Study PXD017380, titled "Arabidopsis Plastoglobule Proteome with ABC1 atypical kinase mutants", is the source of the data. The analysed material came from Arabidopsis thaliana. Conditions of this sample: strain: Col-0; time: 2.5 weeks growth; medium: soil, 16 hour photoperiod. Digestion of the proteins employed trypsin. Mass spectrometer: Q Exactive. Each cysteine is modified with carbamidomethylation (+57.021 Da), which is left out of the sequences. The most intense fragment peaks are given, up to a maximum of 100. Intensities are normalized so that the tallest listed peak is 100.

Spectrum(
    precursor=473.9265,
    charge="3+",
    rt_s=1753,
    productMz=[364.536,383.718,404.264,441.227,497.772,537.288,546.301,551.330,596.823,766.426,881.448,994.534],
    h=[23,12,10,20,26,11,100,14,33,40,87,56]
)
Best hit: NLTPLDSQFKTR, 0.99
Formula: C62H102N18O20
Calculated monoisotopic mass: 1418.7518 Da
Precursor error: +4.1 ppm
Intensity explained: 100%
Cleavages seen: 7 of 11
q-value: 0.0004
Observed mass: 1418.758 Da
Residues the ladder does not order: N1-L2, S7-Q8, K10-R12
Assigned peaks: 364.536 -> y9+++, 383.718 -> y6++, 404.264 -> y3, 441.227 -> y7++, 497.772 -> y8++, 537.288 -> y9-H2O++, 546.301 -> y9++, 551.330 -> y4, 596.823 -> y10++, 766.426 -> y6, 881.448 -> y7, 994.534 -> y8